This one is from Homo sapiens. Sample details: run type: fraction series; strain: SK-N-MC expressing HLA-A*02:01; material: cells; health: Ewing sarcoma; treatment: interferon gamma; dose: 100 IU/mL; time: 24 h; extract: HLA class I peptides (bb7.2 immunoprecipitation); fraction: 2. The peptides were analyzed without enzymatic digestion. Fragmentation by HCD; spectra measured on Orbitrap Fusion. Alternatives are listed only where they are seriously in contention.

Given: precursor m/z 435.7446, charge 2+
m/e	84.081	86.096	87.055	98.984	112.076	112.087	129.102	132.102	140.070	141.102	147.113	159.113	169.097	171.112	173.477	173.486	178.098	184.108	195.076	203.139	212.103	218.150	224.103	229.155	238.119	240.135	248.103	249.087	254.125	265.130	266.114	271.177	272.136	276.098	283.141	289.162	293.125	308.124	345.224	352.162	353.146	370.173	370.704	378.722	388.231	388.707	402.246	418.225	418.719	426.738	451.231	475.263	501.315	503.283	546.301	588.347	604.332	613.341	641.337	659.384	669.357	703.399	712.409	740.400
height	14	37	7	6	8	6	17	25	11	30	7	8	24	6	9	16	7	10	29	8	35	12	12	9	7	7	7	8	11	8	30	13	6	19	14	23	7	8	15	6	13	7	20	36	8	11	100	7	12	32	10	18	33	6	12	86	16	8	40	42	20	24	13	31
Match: NPASVGGRL 0.99
Mods: none
Monoisotopic mass: 869.4719 Da
Matched intensity: 57%
Backbone bonds with an ion: 7 of 8
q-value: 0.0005
From protein: Lysine-specific demethylase 4A (KDM4A, O75164)
Peaks accounted for: 402.246 (y4), 588.347 (y6), 659.384 (y7), 86.096 (immonium L/I), 378.722 (y8 2+), 212.103 (b2), 501.315 (y5), 426.738 (precursor-H2O 2+), 266.114 (b3-NH3), 141.102 (PA-CO internal), 195.076 (b2-NH3), 132.102 (y1), 169.097 (PA internal), 345.224 (y3), 283.141 (b3), 271.177 (y2-NH3), 353.146 (b4-NH3), 451.231 (b5-H2O), 184.108 (a2), 265.130 (b3-H2O), 87.055 (a1), 370.173 (b4), 352.162 (b4-H2O), 112.087 (immonium R-NH3)